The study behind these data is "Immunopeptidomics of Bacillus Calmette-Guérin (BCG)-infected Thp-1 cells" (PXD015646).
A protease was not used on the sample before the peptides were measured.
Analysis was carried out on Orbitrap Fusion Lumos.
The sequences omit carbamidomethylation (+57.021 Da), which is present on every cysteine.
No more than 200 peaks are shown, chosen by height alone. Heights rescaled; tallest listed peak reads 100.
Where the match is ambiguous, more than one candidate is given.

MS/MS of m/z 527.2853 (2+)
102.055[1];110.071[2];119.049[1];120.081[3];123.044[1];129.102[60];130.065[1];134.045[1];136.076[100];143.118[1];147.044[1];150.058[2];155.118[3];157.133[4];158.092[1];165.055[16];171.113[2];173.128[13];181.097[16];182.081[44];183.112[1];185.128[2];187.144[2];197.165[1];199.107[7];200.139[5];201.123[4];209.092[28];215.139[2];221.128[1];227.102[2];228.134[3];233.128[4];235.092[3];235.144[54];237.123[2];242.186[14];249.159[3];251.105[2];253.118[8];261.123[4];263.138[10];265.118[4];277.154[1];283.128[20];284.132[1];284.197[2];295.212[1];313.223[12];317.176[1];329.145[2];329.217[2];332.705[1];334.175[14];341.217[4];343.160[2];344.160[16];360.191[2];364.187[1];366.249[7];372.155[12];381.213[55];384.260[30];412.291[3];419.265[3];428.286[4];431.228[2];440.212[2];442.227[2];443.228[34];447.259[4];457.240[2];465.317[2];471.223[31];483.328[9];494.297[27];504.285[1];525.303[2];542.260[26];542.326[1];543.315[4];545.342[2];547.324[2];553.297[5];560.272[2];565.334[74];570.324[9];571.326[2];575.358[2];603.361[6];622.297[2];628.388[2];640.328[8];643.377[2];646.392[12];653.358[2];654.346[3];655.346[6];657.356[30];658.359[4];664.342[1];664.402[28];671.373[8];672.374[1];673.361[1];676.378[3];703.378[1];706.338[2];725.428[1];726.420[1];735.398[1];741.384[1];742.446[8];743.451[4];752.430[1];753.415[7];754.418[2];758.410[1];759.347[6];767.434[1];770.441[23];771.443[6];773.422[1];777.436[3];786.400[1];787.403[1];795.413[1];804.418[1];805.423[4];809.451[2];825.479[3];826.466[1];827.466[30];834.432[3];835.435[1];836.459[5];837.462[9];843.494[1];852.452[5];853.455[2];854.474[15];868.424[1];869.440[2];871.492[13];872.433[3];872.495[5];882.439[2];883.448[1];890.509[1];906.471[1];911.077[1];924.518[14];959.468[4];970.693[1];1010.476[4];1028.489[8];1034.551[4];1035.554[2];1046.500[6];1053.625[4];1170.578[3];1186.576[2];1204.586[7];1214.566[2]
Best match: EPYVAIKAY - secure
Modified residues: none; Calculated monoisotopic mass: 1052.5542 Da; Error: +1.7 ppm; Order not shown by the fragments: none
Peak labels:
m/z 182.081: y1
m/z 253.118: y2
m/z 381.213: y3
m/z 494.297: y4
m/z 565.334: y5
m/z 664.402: y6
m/z 332.705: y6^2+
m/z 827.466: y7
m/z 924.518: y8
m/z 227.102: b2
m/z 560.272: b5
m/z 673.361: b6
m/z 364.187: y3-NH3
m/z 209.092: b2-H2O
m/z 372.155: b3-H2O
m/z 471.223: b4-H2O
m/z 542.260: b5-H2O
m/z 655.346: b6-H2O
m/z 854.474: b8-H2O
m/z 102.055: a1
m/z 199.107: a2
m/z 143.118: internal VA-CO
m/z 157.133: internal AI-CO
m/z 171.113: internal VA
m/z 185.128: internal AI
m/z 200.139: internal KA
m/z 233.128: internal PY-CO
m/z 235.144: internal YV-CO
m/z 242.186: internal IK
m/z 261.123: internal PY
m/z 263.138: internal YV
m/z 284.197: internal VAI
m/z 313.223: internal AIK
m/z 334.175: internal YVA
m/z 360.191: internal PYV
m/z 384.260: internal AIKA
m/z 412.291: internal VAIK
m/z 431.228: internal PYVA
m/z 447.259: internal YVAI
m/z 136.076: imm(Y)